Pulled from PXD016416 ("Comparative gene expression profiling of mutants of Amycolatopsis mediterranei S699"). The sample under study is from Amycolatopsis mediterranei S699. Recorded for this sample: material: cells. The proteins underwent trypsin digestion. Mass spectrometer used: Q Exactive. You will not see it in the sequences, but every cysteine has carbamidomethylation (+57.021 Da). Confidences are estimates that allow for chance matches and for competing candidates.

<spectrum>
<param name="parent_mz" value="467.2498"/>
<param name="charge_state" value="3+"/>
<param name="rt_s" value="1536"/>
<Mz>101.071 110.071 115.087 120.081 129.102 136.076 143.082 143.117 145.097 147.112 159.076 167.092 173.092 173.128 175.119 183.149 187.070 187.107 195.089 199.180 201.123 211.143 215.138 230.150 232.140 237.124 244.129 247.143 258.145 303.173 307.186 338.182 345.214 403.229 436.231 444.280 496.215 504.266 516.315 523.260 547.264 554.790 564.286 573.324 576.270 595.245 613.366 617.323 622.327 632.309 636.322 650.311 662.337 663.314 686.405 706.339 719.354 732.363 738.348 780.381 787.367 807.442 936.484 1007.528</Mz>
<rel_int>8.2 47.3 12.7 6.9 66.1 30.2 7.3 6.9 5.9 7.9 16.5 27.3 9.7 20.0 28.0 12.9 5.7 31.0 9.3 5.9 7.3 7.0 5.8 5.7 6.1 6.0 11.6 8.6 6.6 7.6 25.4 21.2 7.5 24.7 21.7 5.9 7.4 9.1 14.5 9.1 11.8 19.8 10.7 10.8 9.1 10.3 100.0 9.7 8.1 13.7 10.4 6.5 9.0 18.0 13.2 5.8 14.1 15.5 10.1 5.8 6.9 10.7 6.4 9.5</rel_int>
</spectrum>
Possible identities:
1. KYTAEGHPIVER | 99%
Formula: C62H98N18O19; Error: +1.4 ppm; Share of listed intensity explained: 40%; From protein: Phosphoglycerate mutase (RAM_31260, A0A9R0P1P7); Location: 119-130
Annotated peaks: 110.07 (Imm-H), 136.08 (Imm-Y), 175.12 (y1), 307.19 (y5++), 403.23 (y3), 504.27 (y9++), 516.32 (y4), 554.79 (y10++), 576.27 (b5-NH3), 613.37 (y5), 632.31 (b6-H2O), 636.32 (y11++), 650.31 (b6), 787.37 (b7), 807.44 (y7), 936.48 (y8), 1007.53 (y9)